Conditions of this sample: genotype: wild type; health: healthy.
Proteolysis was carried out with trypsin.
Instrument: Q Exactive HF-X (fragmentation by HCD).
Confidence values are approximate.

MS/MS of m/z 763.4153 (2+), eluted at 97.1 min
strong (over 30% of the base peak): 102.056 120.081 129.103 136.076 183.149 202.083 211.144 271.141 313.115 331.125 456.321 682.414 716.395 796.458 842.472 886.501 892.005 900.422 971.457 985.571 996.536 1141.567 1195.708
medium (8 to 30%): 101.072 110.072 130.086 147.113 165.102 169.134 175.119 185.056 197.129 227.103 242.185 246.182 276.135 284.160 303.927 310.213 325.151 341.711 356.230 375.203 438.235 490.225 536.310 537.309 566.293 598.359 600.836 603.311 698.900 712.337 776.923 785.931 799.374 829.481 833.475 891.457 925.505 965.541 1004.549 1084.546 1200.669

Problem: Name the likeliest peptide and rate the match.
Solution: NSEPLVGIILDNGGK (99%)

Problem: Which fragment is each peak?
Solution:
ion	m/z
Imm-E	102.056
y1-H2O	129.103
y1-NH3	130.086
y1	147.113
b2-NH3	185.056
b2	202.083
int. PLV	310.213
b3-H2O	313.115
b3	331.125
y4	375.203
y5	490.225
y12++	598.359
y6	603.311
y7	716.395
y8	829.481
y9	886.501
y10	985.571
y12	1195.708
Probably co-isolated: VGNLGLATSFFNER [z=2] - y1 175.119, b3 271.141, y6 799.374, y7 900.422, y8 971.457, y9 1084.546, y10 1141.567